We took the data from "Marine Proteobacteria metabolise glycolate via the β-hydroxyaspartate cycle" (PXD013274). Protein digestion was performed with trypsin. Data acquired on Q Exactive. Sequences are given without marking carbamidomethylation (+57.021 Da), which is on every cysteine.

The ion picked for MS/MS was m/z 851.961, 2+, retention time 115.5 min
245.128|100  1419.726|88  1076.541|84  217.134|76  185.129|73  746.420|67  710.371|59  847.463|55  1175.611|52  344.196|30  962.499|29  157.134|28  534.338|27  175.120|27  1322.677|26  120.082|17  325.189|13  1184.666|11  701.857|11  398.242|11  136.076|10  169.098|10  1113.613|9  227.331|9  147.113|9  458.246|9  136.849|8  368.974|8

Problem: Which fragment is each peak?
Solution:
120.082 → imm. F
157.134 → a2
175.120 → y1
185.129 → b2
217.134 → int PF-CO
245.128 → int PF
344.196 → int VPF
534.338 → y4
701.857 → y12-NH3 2+
710.371 → y12 2+
746.420 → y6
847.463 → y7
962.499 → y8
1076.541 → y9
1175.611 → y10
1322.677 → y11
1419.726 → y12

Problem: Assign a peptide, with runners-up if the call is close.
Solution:
* LAVPFVNDTPDFVLR (prob. 99%)